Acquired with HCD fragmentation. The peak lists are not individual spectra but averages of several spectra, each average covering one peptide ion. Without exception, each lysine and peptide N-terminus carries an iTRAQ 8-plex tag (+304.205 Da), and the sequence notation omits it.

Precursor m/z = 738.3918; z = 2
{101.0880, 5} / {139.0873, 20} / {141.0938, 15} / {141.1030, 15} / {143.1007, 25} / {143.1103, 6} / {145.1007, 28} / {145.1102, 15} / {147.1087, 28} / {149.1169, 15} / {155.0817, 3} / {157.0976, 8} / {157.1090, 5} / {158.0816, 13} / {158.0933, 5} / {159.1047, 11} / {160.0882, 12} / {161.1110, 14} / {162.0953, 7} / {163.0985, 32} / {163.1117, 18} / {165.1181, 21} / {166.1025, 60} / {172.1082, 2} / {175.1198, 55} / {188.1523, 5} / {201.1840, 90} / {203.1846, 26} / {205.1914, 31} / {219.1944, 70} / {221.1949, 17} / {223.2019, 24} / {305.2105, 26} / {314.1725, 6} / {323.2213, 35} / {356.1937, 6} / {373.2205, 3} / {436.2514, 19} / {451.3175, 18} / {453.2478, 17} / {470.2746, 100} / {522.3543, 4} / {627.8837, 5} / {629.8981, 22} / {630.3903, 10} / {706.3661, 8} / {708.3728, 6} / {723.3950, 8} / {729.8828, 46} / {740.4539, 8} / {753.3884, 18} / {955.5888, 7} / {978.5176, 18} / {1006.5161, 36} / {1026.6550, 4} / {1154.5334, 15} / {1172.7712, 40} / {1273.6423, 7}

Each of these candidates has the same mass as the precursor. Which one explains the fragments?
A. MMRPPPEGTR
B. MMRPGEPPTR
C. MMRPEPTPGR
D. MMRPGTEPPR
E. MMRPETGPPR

B
b and y ion matches: 4 for A, 7 for B, 4 for C, 5 for D and 4 for E.

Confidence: firm
Peak assignments:
y1	175.1198
y3	373.2205
y4	470.2746
y7	753.3884
b1	436.2514
b3	723.3950
b6	1006.5161
y1-H2O	157.1090
y1-NH3	158.0933
y3-NH3	356.1937
y4-NH3	453.2478
b3-NH3	706.3661
a6	978.5176
precursor-NH3++	729.8828
cleaved tag	305.2105